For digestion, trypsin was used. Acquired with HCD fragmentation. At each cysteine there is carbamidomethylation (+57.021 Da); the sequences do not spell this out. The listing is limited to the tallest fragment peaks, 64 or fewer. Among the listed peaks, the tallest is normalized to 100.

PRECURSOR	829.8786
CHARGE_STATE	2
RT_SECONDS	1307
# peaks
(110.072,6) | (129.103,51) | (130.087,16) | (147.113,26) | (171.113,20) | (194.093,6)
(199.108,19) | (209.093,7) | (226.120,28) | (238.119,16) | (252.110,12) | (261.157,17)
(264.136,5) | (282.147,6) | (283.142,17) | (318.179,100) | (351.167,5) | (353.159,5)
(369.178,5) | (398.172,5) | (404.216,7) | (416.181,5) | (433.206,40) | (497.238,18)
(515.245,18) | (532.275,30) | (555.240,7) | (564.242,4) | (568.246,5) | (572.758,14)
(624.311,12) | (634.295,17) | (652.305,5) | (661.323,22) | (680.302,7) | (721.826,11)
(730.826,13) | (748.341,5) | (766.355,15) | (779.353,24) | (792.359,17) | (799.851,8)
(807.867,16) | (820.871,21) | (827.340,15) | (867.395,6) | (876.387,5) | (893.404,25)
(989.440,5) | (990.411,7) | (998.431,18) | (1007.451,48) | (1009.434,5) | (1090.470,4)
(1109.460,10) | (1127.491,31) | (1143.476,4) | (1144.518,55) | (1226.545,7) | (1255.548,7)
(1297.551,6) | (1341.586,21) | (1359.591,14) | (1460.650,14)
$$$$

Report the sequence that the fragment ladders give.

With m/z 829.8786 and charge 2+, the precursor has a neutral mass of 1657.743 Da.

y ladder, read from the C-terminal end, beginning with water plus a proton (19.018):
y1 147.113: +128.095 = K
y2 261.157: +114.044 = N
y3 318.179: +57.022 = G
y4 433.206: +115.027 = D
y5 532.275: +99.069 = V
y6 661.323: +129.048 = E
y7 792.359: +131.036 = M
y8 893.404: +101.045 = T
y9 1007.451: +114.047 = N
y10 1144.518: +137.067 = H
y12 1359.591: +215.073 = possibly N + T, or Q + S
y13 1460.650: +101.059 = T
Whole peptide (MH+) minus the last y ion: 198.10 = possibly P + T

The b ions, taken from the N-terminus, build up from a proton (1.007):
b2 199.108: +198.101 = possibly P + T
b? 515.245: +316.137 = possibly C(+57.02) + R
b? 652.305: +137.060 = H
b? 766.355: +114.050 = N
b? 867.395: +101.040 = T
b? 998.431: +131.036 = M
b? 1127.491: +129.060 = E
b? 1226.545: +99.054 = V
b? 1341.586: +115.041 = D
From the final b ion to the full peptide (MH+, water subtracted): 299.15 = possibly L/I + W

That gives [198.101 Da]T[215.073 Da]HNTMEVDGNK; these steps do not settle the rest.

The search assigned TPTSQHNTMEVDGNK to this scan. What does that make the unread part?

198.101: TP, 198.100 by calculation
215.073: SQ, 215.091 by calculation
Whole peptide: calculated 1657.737 Da, measured 1657.743.

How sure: confident, 99%
Peak labels: 110.07 (imm(H)), 129.10 (y(1)-H2O), 130.09 (y(1)-NH3), 147.11 (y(1)), 171.11 (a(2)), 199.11 (b(2)), 252.11 (internal HN), 261.16 (y(2)), 282.15 (b(3)-H2O), 318.18 (y(3)), 353.16 (internal SQH), 369.18 (b(4)-H2O), 416.18 (y(4)-NH3), 433.21 (y(4)), 497.24 (b(5)-H2O), 515.25 (b(5)), 532.28 (y(5)), 555.24 (b(10)-H2O^2), 564.24 (b(10)^2), 572.76 (y(10)^2), 624.31 (a(6)), 634.30 (b(6)-H2O), 652.31 (b(6)), 661.32 (y(6)), 680.30 (y(12)^2), 721.83 (y(13)-H2O^2), 730.83 (y(13)^2), 748.34 (b(7)-H2O), 766.36 (b(7)), 779.35 (y(14)^2), 792.36 (y(7)), 820.87 (p-H2O^2), 867.40 (b(8)), 876.39 (y(8)-NH3), 893.40 (y(8)), 989.44 (y(9)-H2O), 990.41 (y(9)-NH3), 998.43 (b(9)), 1007.45 (y(9)), 1109.46 (b(10)-H2O), 1127.49 (b(10)), 1144.52 (y(10)), 1226.55 (b(11)), 1255.55 (y(11)-NH3), 1341.59 (b(12)), 1359.59 (y(12)), 1460.65 (y(13))